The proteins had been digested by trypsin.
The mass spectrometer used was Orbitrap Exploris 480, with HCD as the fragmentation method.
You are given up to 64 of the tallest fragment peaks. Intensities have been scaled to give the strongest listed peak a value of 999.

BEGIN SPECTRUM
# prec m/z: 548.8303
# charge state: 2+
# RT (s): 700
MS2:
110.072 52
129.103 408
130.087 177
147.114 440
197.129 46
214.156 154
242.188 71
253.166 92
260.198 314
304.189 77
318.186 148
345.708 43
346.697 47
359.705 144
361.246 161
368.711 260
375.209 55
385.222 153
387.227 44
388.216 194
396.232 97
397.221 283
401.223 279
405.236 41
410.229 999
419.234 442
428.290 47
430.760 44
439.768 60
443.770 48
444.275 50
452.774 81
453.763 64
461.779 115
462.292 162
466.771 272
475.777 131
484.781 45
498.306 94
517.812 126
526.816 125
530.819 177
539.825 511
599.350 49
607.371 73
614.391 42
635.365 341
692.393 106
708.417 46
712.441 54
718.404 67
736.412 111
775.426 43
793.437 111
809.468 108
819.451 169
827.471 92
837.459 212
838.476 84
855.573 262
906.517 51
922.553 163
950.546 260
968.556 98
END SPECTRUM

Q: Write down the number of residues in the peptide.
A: Its length is 9 residues.

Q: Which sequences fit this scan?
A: LRDIHTTLK, 99%

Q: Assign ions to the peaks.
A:
- 110.072: imm(H)
- 129.103: y1-H2O
- 130.087: y1-NH3
- 147.114: y1
- 242.188: y2-H2O
- 253.166: b2-NH3
- 260.198: y2
- 318.186: b5 2+
- 359.705: b6-H2O 2+
- 361.246: y3
- 368.711: b6 2+
- 385.222: b3
- 405.236: y7-H2O 2+
- 410.229: b7-H2O 2+
- 419.234: b7 2+
- 462.292: y4
- 466.771: b8-H2O 2+
- 475.777: b8 2+
- 498.306: b4
- 539.825: precursor-H2O 2+
- 599.350: y5
- 607.371: a5
- 635.365: b5
- 708.417: a6
- 712.441: y6
- 718.404: b6-H2O
- 736.412: b6
- 809.468: a7
- 819.451: b7-H2O
- 827.471: y7
- 837.459: b7
- 922.553: a8
- 950.546: b8

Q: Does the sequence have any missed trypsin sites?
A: The enzyme failed to cut after R2, giving a count of 1.